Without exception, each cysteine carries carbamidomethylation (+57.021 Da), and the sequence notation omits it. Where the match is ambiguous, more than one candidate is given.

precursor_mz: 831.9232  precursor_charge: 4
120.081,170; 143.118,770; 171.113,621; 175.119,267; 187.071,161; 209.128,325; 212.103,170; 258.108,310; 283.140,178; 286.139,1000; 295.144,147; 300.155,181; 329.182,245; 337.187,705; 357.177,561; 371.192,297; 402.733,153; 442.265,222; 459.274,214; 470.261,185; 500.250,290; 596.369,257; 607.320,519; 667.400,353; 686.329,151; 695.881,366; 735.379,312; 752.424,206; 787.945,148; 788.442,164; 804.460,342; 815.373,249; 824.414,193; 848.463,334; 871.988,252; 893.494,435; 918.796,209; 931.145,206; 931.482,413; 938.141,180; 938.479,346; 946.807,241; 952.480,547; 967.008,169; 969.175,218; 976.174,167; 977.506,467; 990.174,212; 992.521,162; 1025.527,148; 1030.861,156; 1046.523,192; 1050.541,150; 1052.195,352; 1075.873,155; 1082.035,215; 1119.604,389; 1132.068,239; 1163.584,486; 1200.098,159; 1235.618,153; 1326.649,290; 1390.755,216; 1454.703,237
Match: VADALTNAVAHVDDM[Oxidation]PNALSALSDLHAHK[Carbamyl]LR [fairly high, 85%]
Mods: oxidation on M15 and carbamylation on K29; Molecular formula: C141H230N44O47S; Calculated mass: 3323.6681 Da; Explained intensity: 57%; Bond coverage: 19 of 30; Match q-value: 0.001; Source protein: Hemoglobin subunit alpha (HBA1, P69905); Protein positions: 63-93; Order not fixed by the main ion series: N7-V9, H11-V12, P16-N17, S20-L22, S23-D24, A27-L30
Labelled peaks: {"175.119": "y1", "667.400": "y5", "804.460": "y6", "402.733": "y6++", "459.274": "y7++", "1119.604": "y9", "1390.755": "y12", "695.881": "y12++", "752.424": "y13++", "787.945": "y14++", "893.494": "y16++", "967.008": "y17++", "1082.035": "y19++", "1200.098": "y21++", "1235.618": "y22++", "918.796": "y25+++", "952.480": "y26+++", "990.174": "y27+++", "1052.195": "y29+++", "1075.873": "y30+++", "171.113": "b2", "286.139": "b3", "357.177": "b4", "470.261": "b5", "1046.523": "b11-NH3", "143.118": "a2", "329.182": "a4", "442.265": "a5", "187.071": "int(AD)", "212.103": "int(PN)", "258.108": "int(ADA)", "283.140": "int(PNA)", "300.155": "int(DAL)", "371.192": "int(ADAL)", "788.442": "y14++ M+1"}

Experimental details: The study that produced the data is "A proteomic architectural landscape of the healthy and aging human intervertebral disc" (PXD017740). Organism: Homo sapiens. The sample: material: intervertebral disc; extract: 4M guanidine hydrochloride extract, tryptic peptides; fraction: high pH reversed-phase fraction 2. The protease used was trypsin. Note that the data were acquired on Orbitrap Fusion Lumos with HCD fragmentation.